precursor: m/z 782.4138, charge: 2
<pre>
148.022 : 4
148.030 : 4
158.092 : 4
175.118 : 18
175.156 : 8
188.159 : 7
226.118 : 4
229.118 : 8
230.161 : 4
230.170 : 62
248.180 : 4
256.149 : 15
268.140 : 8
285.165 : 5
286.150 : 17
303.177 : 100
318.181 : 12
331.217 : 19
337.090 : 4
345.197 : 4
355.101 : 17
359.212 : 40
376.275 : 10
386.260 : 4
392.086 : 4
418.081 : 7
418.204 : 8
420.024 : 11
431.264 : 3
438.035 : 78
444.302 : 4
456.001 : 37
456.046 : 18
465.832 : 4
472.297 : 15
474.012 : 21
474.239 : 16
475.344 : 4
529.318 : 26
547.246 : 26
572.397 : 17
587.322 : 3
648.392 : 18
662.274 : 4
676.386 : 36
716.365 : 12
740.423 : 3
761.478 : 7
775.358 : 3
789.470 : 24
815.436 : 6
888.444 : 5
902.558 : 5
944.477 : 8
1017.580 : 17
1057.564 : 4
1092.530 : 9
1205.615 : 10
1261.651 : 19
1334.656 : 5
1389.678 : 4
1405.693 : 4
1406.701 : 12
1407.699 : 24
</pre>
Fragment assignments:
* 175.118 = y1+ +R
* 303.177 = y2+ +Q
* 418.204 = y3+ +D
* 547.246 = y4+ +E
* 662.274 = y5+ +D
* 775.358 = y6+ +I
* 888.444 = y7+ +I
* 1092.530 = y9+ +GF
* 1205.615 = y10+ +L
* 359.212 = b1+ +[+229.1629]-E
* 472.297 = b2+ +L
* 529.318 = b3+ +G
* 676.386 = b4+ +F
* 789.470 = b5+ +I
* 902.558 = b6+ +I
* 1017.580 = b7+ +D
* 1261.651 = b9+ +ED
* 158.092 = y1-NH3+
* 285.165 = y2-H2O+
* 286.150 = y2-NH3+
* 331.217 = a1+
* 444.302 = a2+
* 648.392 = a4+
* 761.478 = a5+
* 229.118 = internal-ID
* 318.181 = internal-LGF
* 431.264 = internal-LGFI
* 230.170 = cleaved tag
ID: [+229.1629]-ELGFIIDEDQR, probability 99%
Modified residues: a TMT 6/10/11-plex tag on the N-terminus | Monoisotopic mass: 1562.8143 Da | Mass error: -0.8 ppm | Intensity explained: 57% | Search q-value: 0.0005 | From protein: Interferon-induced very large GTPase 1 (Gvin1, Q80SU7) | Position in protein: 1239-1249 | Species: Mus musculus | Observed mass: 1562.813 Da | Stretches of unproven order: none

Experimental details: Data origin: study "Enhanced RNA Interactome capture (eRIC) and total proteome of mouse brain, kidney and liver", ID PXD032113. The sample comes from Mus musculus. Conditions of this sample: strain: C57BL/6J; genotype: wild type. Enzyme used for proteolysis: trypsin. Spectra were acquired on Orbitrap Fusion Lumos.